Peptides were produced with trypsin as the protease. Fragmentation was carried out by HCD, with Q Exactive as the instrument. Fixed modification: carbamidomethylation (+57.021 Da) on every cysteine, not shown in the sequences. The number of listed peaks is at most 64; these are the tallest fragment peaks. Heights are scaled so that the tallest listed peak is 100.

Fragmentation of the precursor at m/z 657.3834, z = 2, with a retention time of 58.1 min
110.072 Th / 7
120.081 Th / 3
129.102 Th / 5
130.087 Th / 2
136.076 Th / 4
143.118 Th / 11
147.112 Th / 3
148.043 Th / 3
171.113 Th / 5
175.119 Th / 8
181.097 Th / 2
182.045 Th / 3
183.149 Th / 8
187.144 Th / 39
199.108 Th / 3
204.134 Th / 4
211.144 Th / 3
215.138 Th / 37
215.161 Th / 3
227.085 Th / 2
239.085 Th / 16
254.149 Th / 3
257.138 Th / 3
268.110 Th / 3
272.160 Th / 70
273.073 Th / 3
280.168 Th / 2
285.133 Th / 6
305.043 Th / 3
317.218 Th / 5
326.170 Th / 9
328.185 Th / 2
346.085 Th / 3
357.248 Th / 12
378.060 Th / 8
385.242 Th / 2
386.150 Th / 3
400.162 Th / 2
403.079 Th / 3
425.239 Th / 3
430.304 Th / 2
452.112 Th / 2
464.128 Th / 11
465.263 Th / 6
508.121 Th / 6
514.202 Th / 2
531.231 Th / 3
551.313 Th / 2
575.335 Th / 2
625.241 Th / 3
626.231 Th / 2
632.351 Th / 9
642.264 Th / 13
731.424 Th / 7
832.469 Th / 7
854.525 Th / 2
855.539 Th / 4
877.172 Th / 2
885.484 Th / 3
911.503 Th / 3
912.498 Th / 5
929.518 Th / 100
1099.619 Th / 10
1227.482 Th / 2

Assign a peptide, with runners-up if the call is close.
TLGIPTVGTLWR, firm, 99%

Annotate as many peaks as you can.
143.118,internal-LG-CO
171.113,internal-LG
175.119,y1
181.097,internal-PT-H2O
183.149,internal-IP-CO
187.144,a2
199.108,internal-PT
211.144,internal-IP
215.138,b2
254.149,b3-H2O
272.160,b3
357.248,a4
385.242,b4
465.263,y8^2
575.335,y4
632.351,y5
731.424,y6
832.469,y7
911.503,y8-H2O
912.498,y8-NH3
929.518,y8
1099.619,y10

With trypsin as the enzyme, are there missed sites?
The peptide contains none.